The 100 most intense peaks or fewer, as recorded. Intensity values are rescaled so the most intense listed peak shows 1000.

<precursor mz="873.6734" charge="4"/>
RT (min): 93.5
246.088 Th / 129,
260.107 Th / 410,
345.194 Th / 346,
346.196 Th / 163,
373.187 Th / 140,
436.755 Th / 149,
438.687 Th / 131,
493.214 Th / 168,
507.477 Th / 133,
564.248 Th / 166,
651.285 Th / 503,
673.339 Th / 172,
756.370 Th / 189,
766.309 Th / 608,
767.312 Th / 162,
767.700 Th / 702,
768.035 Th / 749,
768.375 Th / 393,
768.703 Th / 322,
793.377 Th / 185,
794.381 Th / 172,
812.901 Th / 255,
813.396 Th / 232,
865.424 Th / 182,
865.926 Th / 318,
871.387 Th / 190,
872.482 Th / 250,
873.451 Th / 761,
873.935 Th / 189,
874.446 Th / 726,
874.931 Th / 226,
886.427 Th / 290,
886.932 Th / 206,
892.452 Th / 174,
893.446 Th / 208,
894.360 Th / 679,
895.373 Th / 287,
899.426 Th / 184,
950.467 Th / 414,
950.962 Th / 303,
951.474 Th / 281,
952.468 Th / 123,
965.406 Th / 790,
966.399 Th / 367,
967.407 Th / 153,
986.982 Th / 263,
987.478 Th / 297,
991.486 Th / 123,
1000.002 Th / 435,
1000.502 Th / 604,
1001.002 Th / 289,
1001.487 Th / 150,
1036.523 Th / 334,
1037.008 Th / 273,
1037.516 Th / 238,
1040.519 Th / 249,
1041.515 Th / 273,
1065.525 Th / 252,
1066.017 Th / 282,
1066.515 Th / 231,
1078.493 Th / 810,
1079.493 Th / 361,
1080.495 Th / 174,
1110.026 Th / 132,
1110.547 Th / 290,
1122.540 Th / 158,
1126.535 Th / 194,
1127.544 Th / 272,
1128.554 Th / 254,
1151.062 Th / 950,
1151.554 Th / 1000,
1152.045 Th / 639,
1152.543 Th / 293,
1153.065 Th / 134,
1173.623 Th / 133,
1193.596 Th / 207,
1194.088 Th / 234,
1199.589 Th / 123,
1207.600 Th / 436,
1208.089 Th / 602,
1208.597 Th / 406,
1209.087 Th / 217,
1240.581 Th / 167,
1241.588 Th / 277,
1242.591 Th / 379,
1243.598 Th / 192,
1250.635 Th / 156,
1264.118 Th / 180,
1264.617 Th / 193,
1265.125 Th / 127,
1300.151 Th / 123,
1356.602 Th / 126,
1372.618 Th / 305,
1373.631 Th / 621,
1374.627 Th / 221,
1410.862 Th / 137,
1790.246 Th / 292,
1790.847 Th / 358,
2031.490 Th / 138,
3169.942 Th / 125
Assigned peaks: 493.21: y4, 564.25: y5, 651.29: y6, 766.31: y7, 894.36: y8, 965.41: y9, 1078.49: y10, 1126.54: y29 3+, 756.37: b7, 871.39: b8, 812.90: b14 2+, 886.43: b15 2+, 950.47: b16 2+, 1000.00: b17 2+, 1065.53: b18 2+, 1122.54: b19 2+, 1151.06: b20 2+, 767.70: b20 3+, 1207.60: b21 2+, 1264.12: b22 2+, 1000.50: b27 3+, 373.19: y3-NH3, 438.69: y8-H2O 2+, 1110.55: y20-H2O 2+, 991.49: b17-NH3 2+, 246.09: internal MN, 767.31: y7 13C, 768.04: b20 3+ 13C, 768.38: b20 3+ 13C2, 768.70: b20 3+ 13C3, 813.40: b14 2+ 13C, 886.93: b15 2+ 13C, 950.96: b16 2+ 13C, 1066.02: b18 2+ 13C, 1066.52: b18 2+ 13C2, 1079.49: y10 13C, 1080.50: y10 13C2, 1151.55: b20 2+ 13C, 1264.62: b22 2+ 13C, 1265.13: b22 2+ 13C2
Call: GGEDLRQDQRVEQLFQVMNGILAQDSACSQR (99%)
Theoretical neutral mass: 3490.6681 Da; Mass error: -1.0 ppm; Explained intensity: 48%; Bonds covered: 17 of 30; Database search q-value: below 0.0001; From protein: DNA-dependent protein kinase catalytic subunit (PRKDC, P78527); Taxon: Homo sapiens; Residues whose order the peaks leave open: E3-Q7, Q9-L14, C28-R31

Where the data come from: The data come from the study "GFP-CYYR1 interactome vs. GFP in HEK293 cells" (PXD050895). Sample from Homo sapiens. Recorded for this sample: strain: HEK293; material: cell lysate; extract: GFP-Trap affinity pull-down. Digestion enzyme: trypsin. The instrument was Q Exactive HF-X, and the fragmentation method was HCD.